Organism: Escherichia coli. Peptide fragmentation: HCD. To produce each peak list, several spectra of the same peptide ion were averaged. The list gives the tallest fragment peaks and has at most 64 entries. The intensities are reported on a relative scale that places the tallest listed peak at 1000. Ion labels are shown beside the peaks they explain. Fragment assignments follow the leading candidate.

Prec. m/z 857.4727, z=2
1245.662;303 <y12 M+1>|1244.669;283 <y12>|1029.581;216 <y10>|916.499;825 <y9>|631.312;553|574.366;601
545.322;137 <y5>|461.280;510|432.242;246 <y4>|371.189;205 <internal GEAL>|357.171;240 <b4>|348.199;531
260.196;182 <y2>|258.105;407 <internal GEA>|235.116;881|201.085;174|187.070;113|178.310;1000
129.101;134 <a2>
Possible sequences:
1. VGEALTNIAATQIGDIK (confidence 0.90)
Theoretical neutral mass: 1712.9309 Da; Intensity explained: 42%; Backbone bonds with an ion: 7 of 16; Species: Escherichia coli